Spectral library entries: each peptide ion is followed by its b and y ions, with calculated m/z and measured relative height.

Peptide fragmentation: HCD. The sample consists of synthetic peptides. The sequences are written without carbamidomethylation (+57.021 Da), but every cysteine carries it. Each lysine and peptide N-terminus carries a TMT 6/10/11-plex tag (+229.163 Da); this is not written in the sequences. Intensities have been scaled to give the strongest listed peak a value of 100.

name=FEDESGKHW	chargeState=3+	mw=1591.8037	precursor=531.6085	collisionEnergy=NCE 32
mz,Height %,annotation
205.0972,5,y(1)
342.1561,19,y(2)
350.2106,3,y(3)^2
377.2386,4,b(1)
378.7213,4,y(4)^2
422.2374,18,y(5)^2
486.7587,13,y(6)^2
506.2812,7,b(2)
544.2722,3,y(7)^2
608.7935,3,y(8)^2
621.3082,42,b(3)
626.3347,100,b(7)^2
694.8641,19,b(8)^2
699.4139,1,y(3)
750.3508,16,b(4)
756.4354,3,y(4)
837.3828,3,b(5)
843.4675,2,y(5)
894.4042,3,b(6)

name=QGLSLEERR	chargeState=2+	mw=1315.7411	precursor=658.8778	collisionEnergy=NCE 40
mz,Height %,annotation
175.1190,100,y(1)
331.2201,9,y(2)
358.2288,16,b(1)
415.2502,13,b(2)
460.2627,5,y(3)
528.3343,12,b(3)
571.8220,6,b(8)^2
615.3663,25,b(4)
702.3893,2,y(5)
728.4504,11,b(5)
857.4930,23,b(6)
959.5269,6,y(8)
986.5356,18,b(7)

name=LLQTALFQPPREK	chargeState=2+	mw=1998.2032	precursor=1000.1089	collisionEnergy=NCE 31
mz,Height %,annotation
343.2543,48,b(1)
376.2757,22,y(1)
456.3383,35,b(2)
505.3183,4,y(2)
584.3969,35,b(3)
685.4446,22,b(4)
747.9533,4,b(11)^2
756.4817,26,b(5)
758.4722,17,y(4)
772.4434,4,y(11)^2
812.4746,9,b(12)^2
828.9854,13,y(12)^2
855.5250,100,y(5)
869.5658,35,b(6)
983.5836,26,y(6)
1016.6342,30,b(7)
1130.6520,26,y(7)
1144.6927,65,b(8)
1243.7361,26,y(8)
1314.7732,26,y(9)
1415.8208,26,y(10)
1543.8794,22,y(11)
1656.9635,26,y(12)

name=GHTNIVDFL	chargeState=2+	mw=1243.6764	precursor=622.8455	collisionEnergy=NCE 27
mz,Height %,annotation
279.1703,11,y(2)
320.1742,17,b(4)^2
376.7163,39,b(5)^2
394.1973,2,y(3)
424.2506,2,b(2)
426.2505,16,b(6)^2
483.7639,100,b(7)^2
493.2657,2,y(4)
525.2983,2,b(3)
557.2982,15,b(8)^2
639.3412,5,b(4)
752.4252,8,b(5)
851.4937,8,b(6)
966.5206,9,b(7)